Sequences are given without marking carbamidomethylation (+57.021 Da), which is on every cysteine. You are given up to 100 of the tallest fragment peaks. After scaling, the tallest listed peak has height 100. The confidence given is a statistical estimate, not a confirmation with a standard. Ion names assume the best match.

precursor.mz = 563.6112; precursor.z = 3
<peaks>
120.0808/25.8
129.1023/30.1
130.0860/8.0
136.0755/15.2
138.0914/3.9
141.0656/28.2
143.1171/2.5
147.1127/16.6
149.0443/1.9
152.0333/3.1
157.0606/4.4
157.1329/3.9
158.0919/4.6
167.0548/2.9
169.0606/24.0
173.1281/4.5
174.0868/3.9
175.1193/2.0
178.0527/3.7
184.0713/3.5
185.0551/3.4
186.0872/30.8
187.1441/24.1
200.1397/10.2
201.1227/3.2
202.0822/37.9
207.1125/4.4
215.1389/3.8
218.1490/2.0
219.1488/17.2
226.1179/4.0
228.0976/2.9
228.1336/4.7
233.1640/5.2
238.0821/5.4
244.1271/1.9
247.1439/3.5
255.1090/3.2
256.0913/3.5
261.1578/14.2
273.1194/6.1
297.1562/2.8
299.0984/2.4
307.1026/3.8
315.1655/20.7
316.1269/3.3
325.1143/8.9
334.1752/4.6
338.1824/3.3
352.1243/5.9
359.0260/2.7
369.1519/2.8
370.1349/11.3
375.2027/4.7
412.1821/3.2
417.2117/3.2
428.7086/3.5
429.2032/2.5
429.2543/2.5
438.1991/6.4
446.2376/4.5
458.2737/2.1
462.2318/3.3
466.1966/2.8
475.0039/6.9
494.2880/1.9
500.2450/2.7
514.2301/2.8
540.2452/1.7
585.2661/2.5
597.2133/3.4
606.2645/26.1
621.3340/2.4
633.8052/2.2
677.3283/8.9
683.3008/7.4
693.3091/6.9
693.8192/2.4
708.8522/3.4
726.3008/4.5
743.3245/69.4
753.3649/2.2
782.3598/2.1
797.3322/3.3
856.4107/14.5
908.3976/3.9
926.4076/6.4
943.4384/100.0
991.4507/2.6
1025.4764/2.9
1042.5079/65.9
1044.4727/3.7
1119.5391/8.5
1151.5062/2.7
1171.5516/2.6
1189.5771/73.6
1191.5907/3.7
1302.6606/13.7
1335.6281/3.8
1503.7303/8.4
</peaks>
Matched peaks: 147.1127 = y1 +K | 261.1578 = y2 +N | 446.2376 = y4 +NA | 606.2645 = y5 +C | 743.3245 = y6 +H | 856.4107 = y7 +I | 428.7086 = y7²⁺ | 943.4384 = y8 +S | 1042.5079 = y9 +V | 1189.5771 = y10 +F | 1302.6606 = y11 +I | 708.8522 = y12²⁺ +N | 1503.7303 = y13 +S | 186.0872 = b2 +AN | 273.1194 = b3 +S | 500.2450 = b5 +NI | 129.1023 = y1-H2O | 130.0860 = y1-NH3 | 244.1271 = y2-NH3 | 315.1655 = y3-NH3 | 429.2032 = y4-NH3 | 726.3008 = y6-NH3 | 926.4076 = y8-NH3 | 1025.4764 = y9-NH3 | 169.0606 = b2-NH3 | 255.1090 = b3-H2O | 256.0913 = b3-NH3 | 369.1519 = b4-H2O | 370.1349 = b4-NH3 | 158.0919 = a2 | 173.1281 = int SI-CO | 174.0868 = int NS-CO | 184.0713 = int NS-H2O | 200.1397 = int NI-CO | 201.1227 = int SI | 202.0822 = int NS | 219.1488 = int FV-CO | 228.1336 = int NI | 247.1439 = int FV | 316.1269 = int NSN | 334.1752 = int FVS | 338.1824 = int SIH | 375.2027 = int NIF | 462.2318 = int SNIF | 120.0808 = imm(F)
Interpretation: ANSNIFVSIHCNANK [confident, 99%]
Calculated mass: 1687.8100 Da | Intensity explained: 73% | Cleavages seen: 12 of 14

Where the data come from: Species of origin: Flavobacterium johnsoniae. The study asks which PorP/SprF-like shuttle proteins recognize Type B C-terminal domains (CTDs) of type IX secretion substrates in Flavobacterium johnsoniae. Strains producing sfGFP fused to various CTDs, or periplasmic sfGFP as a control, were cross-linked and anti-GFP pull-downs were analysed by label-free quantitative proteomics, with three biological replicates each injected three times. Recorded for this sample: strain: CJ1827 (streptomycin-resistant derivative of ATCC 17061); material: cell lysate; medium: Casitone Yeast Extract (CYE); extract: anti-GFP co-immunoprecipitation after DSSO cross-linking. The sample was digested using trypsin. Mass spectrometer: Q Exactive Plus. Fragment m/z values are singly charged equivalents where a charge could be assigned, and as recorded otherwise.